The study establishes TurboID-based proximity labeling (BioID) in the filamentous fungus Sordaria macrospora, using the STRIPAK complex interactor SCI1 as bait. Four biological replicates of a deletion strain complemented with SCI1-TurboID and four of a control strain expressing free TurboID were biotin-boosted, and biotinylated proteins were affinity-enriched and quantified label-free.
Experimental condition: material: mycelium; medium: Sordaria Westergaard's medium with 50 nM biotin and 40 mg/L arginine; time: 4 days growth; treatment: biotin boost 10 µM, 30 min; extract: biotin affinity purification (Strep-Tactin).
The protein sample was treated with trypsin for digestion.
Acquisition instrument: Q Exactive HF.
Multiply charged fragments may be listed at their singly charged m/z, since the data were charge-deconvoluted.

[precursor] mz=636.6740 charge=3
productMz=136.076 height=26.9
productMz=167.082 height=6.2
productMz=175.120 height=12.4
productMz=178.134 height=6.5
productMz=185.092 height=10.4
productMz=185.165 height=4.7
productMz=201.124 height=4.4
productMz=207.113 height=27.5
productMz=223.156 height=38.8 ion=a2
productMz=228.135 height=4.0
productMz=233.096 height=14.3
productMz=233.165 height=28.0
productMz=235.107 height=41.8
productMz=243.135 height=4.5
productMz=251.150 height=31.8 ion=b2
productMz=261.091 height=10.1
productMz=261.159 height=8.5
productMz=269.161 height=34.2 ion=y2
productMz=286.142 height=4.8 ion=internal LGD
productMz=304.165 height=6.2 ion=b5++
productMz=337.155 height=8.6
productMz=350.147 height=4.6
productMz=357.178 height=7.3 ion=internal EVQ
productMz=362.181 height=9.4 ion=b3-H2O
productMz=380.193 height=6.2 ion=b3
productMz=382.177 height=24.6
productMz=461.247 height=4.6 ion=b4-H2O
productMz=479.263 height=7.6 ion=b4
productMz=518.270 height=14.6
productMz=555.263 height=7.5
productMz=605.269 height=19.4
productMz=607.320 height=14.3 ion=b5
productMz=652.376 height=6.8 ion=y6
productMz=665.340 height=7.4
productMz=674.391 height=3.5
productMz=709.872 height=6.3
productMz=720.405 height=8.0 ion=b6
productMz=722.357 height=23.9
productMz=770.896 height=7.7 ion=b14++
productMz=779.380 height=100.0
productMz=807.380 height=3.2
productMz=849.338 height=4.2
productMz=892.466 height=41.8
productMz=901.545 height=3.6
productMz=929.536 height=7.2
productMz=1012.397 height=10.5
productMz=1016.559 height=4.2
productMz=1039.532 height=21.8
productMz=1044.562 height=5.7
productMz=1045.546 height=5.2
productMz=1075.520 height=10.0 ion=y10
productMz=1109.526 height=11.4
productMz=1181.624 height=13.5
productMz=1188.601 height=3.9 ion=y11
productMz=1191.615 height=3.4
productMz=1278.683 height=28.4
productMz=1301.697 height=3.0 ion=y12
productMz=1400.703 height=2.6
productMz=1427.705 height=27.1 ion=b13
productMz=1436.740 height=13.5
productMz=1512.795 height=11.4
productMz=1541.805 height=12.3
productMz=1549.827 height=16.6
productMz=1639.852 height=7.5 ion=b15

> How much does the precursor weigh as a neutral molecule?
Computed: 1907.000 Da. Method: (m/z − 1.00728) × 3.

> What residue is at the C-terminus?
Leucine or isoleucine, i.e. L/I.

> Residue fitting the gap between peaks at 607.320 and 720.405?
With a residue mass of 113.084, leucine or isoleucine (L/I) matches the gap of 113.085.

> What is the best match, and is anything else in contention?
1. HIEVQLLGDNHGNIVHL 99%

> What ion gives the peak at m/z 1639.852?
Assignment for m/z 1639.852: b15, i.e. the first 15 residues (HIEVQLLGDNHGNIV), charge 1+.

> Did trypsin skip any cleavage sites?
No site was missed.